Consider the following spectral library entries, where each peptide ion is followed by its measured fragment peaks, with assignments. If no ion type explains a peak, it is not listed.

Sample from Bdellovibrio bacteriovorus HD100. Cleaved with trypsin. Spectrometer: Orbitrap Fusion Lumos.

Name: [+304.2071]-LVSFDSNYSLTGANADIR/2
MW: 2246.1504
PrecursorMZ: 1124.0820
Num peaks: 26
288.2026 999 y2
305.2130 108 intact tag
390.3033 142 a1
418.2982 520 b1
517.3656 360 b2
588.3064 46 y5
604.3980 149 b3
716.3680 101 y7
751.4648 54 b4
817.4154 133 y8
866.4934 263 b5
930.4980 54 y9
953.5211 50 b6
1017.5302 106 y10
1067.5703 67 b7
1115.0677 107 p-H2O++
1180.5916 85 y11
1230.6362 62 b8
1294.6400 63 y12
1317.6714 62 b9
1381.6666 484 y13
1496.6973 128 y14
1643.7618 84 y15
1730.7905 276 y16
1829.8578 231 y17
1959.9535 90 b16
ID confidence: 0.99

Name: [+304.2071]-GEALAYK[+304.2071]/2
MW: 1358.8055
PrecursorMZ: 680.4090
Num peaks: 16
305.2137 298 intact tag
362.2358 135 b1
451.3192 907 y1
463.2828 143 a2
491.2781 414 b2
534.3201 101 a3
562.3152 650 b3
614.3832 639 y2
647.4070 181 a4
671.3995 129 p-H2O++
675.3986 764 b4
685.4183 686 y3
746.4362 999 b5
798.5043 274 y4
869.5429 215 y5
909.5002 409 b6
ID confidence: 0.99

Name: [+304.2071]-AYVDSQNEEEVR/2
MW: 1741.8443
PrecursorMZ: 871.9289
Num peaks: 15
274.1875 525 y2
305.2129 141 intact tag
348.2563 131 a1
373.1346 109 int. NEE
376.2514 606 b1
403.2292 255 y3
532.2695 170 y4
539.3146 369 b2
638.3826 267 b3
753.4100 417 b4
968.5066 115 b6
990.4442 999 y8
1204.5426 124 y10
1205.5449 157 y10 M+1
1367.6101 137 y11
ID confidence: 0.99

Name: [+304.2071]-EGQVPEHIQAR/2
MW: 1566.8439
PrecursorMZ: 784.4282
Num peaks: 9
434.2581 666 b1
541.2818 737 b7++
619.3355 397 b3
624.3571 999 y5
661.8546 514 b9++
690.4085 315 a4
718.3992 628 b4
850.4516 933 y7
1134.6011 790 y10
ID confidence: 0.99

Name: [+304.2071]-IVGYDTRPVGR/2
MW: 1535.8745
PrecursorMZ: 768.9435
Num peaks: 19
305.2138 88 intact tag
390.3030 175 a1
418.2986 400 b1
428.2614 225 y4
517.3666 123 b2
555.3150 78 b7++
574.3867 51 b3
667.3997 55 y6-H2O
668.3823 224 y6-NH3
681.8882 146 b10++
685.4097 766 y6
759.9384 482 p-H2O++
760.4313 999 p-NH3++
852.4776 793 b5
963.4907 93 y8
1020.5189 95 y9
1102.5640 78 y10-NH3
1109.6292 87 b7
1119.5864 129 y10
ID confidence: 0.99